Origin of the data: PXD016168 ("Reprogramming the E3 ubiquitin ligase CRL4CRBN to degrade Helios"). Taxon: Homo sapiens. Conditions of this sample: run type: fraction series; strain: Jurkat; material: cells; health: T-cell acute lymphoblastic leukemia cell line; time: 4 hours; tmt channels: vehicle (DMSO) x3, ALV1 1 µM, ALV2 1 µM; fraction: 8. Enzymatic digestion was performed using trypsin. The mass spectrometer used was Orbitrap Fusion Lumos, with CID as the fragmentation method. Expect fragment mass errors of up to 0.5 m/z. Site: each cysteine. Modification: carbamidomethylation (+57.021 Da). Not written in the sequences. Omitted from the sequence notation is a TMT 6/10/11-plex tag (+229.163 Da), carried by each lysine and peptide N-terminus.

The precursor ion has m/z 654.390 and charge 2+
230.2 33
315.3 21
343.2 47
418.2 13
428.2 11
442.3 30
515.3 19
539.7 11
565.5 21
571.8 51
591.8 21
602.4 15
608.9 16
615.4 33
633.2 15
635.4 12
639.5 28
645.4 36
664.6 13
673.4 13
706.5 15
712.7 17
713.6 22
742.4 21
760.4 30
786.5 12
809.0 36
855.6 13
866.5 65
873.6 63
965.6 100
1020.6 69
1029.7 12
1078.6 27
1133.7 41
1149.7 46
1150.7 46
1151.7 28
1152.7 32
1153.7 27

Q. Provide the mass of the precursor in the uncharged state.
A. Mass (neutral) 1306.765 Da, computed as (m/z − 1.00728) × 2.

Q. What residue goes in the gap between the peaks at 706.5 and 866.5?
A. For a gap of 160.0, the match is cysteine (C) with carbamidomethylation, with residue mass 160.0.

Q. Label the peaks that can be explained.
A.
315.3 a1
343.2 b1
418.2 y3-NH3
442.3 b2
602.4 b3
635.4 y5
645.4 p-H2O++
673.4 b4
706.5 y6
742.4 b5-H2O
760.4 b5
855.6 b6-H2O
866.5 y7
873.6 b6
965.6 y8
1020.6 b7
1133.7 b8

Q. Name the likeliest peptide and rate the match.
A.
1) LVCASLFLR	99%

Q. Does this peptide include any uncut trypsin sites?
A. Missed sites: 0.

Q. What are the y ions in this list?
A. y5, y6, y7 and y8.

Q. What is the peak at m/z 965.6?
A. Ion y8 is the peak at m/z 965.6: the last 8 residues (VCASLFLR), charge 1+.

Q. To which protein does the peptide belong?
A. RAS protein activator like-3 (RASAL3, Q86YV0), residues 603 to 611.